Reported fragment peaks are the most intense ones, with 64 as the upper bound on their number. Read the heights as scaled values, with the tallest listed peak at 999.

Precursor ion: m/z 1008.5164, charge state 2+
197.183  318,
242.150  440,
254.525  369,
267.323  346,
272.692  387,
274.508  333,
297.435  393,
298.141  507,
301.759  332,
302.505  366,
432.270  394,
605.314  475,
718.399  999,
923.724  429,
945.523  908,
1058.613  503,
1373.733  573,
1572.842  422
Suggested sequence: DSIQAQEWLNILDTEIK, probability 90%
Calculated mass: 2015.0211 Da
Mass error: -1.4 ppm
Matched intensity: 57%
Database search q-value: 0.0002
From protein: Dynein heavy chain, cytoplasmic (DYN1, P36022)
Location: 1600-1616
Organism: Saccharomyces cerevisiae
Peaks accounted for:
197.183  318 <n/a>,
242.150  440 <int IQ>,
254.525  369 <n/a>,
267.323  346 <n/a>,
272.692  387 <n/a>,
274.508  333 <n/a>,
297.435  393 <n/a>,
298.141  507 <b3-H2O+>,
301.759  332 <n/a>,
302.505  366 <n/a>,
432.270  394 <n/a>,
605.314  475 <y5+>,
718.399  999 <y6+>,
923.724  429 <n/a>,
945.523  908 <y8+>,
1058.613  503 <y9+>,
1373.733  573 <y11+>,
1572.842  422 <y13+>

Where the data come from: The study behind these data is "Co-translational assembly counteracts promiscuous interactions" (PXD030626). The sample analysed here came from Saccharomyces cerevisiae. Sample details: material: affinity pull-down eluate. Protease for the digest: trypsin. Tandem mass spectra were obtained on Orbitrap Fusion Lumos. The peak lists were processed by MaxQuant, which moves fragments of known charge to their 1+ m/z.